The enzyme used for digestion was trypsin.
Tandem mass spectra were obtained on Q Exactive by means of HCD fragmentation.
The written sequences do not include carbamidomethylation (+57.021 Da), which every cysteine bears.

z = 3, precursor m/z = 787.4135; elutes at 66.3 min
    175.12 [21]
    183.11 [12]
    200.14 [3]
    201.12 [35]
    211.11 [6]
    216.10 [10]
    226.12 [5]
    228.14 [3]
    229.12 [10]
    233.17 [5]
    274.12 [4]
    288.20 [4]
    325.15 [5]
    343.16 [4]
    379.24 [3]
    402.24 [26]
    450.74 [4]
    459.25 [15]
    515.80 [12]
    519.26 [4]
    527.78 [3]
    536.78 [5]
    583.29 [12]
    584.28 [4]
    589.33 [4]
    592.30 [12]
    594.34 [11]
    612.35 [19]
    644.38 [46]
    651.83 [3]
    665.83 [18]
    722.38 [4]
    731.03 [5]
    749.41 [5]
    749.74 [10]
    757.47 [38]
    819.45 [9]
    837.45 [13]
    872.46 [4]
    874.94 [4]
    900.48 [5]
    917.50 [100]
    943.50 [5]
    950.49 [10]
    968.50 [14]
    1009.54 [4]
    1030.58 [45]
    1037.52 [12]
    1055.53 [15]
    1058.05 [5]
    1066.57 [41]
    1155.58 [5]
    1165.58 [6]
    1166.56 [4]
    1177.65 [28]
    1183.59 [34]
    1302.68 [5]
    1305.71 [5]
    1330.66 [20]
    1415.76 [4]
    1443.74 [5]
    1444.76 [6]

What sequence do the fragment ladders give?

The neutral mass is 2359.219 Da for the 3+ precursor at m/z 787.4135.

We read the y series from the C-terminus, starting from water plus a proton (19.018):
y1 175.12: +156.10 = R
y2 288.20: +113.08 = L/I
y3 402.24: +114.04 = N
y? 644.38: +242.14 = possibly E + L/I, or K + N (order not shown)
y? 757.47: +113.09 = L/I
y? 917.50: +160.03 = C(+57.02)
y? 1030.58: +113.08 = L/I
y? 1177.65: +147.07 = F
y? 1305.71: +128.06 = Q
Remaining mass between the last y ion and MH+: 1054.52 = an open gap

The b series goes from the N-terminus, and its starting value is a proton (1.007):
b2 229.12: +228.11 = possibly D + L/I, or E + V, or M + P (order not shown)
b3 343.16: +114.04 = N
b5 612.35: +269.19 = possibly L/I + R (order not shown)
b7 837.45: +225.10 = possibly P + Q (order not shown)
b8 968.50: +131.05 = M
b9 1055.53: +87.03 = S
b10 1183.59: +128.06 = Q
b11 1330.66: +147.07 = F
b12 1443.74: +113.08 = L/I

Combined: [228.11]N[269.19][225.10]MSQFLCL[242.14]NLR. These steps give only the mass of each gap. Any L could be I.

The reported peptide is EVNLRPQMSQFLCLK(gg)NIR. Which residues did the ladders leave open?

EV accounts for the 228.11 gap (calc. 228.111).
LR accounts for the 269.19 gap (calc. 269.185).
PQ accounts for the 225.10 gap (calc. 225.111).
K(gg) accounts for the 242.14 gap (calc. 242.138).
Peptide mass: 2359.225 Da (calculated).

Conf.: firm, 99%
Annotated peaks:
175.12 → y1
200.14 → NL-28 internal
201.12 → a2
211.11 → b2-18
216.10 → SQ internal
226.12 → PQ internal
228.14 → NL internal
229.12 → b2
274.12 → LC internal
288.20 → y2
325.15 → b3-18
343.16 → b3
379.24 → y5^2+
402.24 → y3
450.74 → y6-17^2+
459.25 → y6^2+
515.80 → y7^2+
519.26 → b9-18^2+
583.29 → b10-18^2+
589.33 → y8^2+
592.30 → b10^2+
594.34 → b5-18
612.35 → b5
644.38 → y4
665.83 → b11^2+
757.47 → y5
819.45 → b7-18
837.45 → b7
917.50 → y6
950.49 → b8-18
968.50 → b8
1009.54 → y15^2+
1030.58 → y7
1037.52 → b9-18
1055.53 → b9
1058.05 → y16-17^2+
1066.57 → y16^2+
1165.58 → b10-18
1166.56 → b10-17
1177.65 → y8
1183.59 → b10
1305.71 → y9
1330.66 → b11
1443.74 → b12